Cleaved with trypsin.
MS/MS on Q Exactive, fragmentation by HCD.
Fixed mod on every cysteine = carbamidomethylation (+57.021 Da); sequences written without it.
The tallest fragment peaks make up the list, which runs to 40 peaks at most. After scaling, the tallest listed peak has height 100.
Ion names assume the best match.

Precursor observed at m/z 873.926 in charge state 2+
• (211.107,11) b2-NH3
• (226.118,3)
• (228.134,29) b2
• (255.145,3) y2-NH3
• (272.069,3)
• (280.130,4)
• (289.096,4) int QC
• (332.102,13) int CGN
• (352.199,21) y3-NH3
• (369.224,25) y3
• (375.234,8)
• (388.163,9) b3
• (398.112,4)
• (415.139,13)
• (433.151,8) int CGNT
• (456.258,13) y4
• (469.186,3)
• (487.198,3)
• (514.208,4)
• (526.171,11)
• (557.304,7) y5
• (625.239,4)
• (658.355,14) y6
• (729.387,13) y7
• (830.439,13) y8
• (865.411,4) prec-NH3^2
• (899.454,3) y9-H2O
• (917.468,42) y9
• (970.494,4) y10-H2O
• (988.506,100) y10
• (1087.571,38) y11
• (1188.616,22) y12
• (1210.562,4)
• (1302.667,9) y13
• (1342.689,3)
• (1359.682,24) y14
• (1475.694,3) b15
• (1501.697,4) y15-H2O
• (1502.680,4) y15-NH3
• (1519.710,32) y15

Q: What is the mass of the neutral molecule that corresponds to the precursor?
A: Applying (m/z − 1.00728) × 2 yields 1745.837 Da.

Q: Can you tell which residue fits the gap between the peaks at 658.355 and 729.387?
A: The difference is 71.032, which corresponds to alanine (A), residue mass 71.037.

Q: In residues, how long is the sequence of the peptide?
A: Residue count: 17.

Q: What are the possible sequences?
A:
* VQCGNTVASTATTSPPR | 99%

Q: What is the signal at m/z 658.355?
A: The m/z 658.355 peak is y6, meaning the last 6 residues (TTSPPR), charge 1+.